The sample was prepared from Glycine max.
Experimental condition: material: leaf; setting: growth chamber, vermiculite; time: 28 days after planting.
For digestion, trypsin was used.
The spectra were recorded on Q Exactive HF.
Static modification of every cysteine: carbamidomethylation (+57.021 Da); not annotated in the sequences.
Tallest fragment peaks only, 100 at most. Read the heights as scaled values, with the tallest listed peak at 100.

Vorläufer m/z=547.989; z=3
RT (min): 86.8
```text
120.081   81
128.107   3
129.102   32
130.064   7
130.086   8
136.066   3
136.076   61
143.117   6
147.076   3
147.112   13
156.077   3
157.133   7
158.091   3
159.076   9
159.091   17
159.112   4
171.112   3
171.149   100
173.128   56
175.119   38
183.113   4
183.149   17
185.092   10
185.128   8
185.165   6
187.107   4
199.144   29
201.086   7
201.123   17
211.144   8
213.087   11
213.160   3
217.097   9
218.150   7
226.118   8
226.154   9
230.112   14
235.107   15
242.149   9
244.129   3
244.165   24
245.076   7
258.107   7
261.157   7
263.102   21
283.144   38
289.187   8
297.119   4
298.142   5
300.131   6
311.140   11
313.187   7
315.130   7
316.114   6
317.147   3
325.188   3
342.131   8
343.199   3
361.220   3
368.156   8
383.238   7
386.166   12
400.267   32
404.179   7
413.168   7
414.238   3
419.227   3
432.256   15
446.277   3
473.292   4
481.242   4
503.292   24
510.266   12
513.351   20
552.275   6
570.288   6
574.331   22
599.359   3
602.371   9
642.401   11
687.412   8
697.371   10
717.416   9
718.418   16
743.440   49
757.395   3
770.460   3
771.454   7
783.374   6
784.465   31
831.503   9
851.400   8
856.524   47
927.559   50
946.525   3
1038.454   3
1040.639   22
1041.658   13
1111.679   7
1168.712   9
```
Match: VVSSTGALALTEIPKR
P(correct): 0.99
Formula: C72H128N20O23
Calculated monoisotopic mass: 1640.9461 Da
Intensity explained: 34%
Fragment ions: y1 (175.119), y3 (400.267), y4 (513.351), y5 (642.401), y6 (743.440), y7 (856.524), y8 (927.559), y9 (1040.639), y10 (1111.679), y11 (1168.712), b2 (199.144), y1-NH3 (158.091), y3-NH3 (383.238), y5-NH3(2+) (313.187), a2 (171.149), TGA internal (230.112), GAL internal (242.149), STGA internal (317.147), TGAL internal (343.199)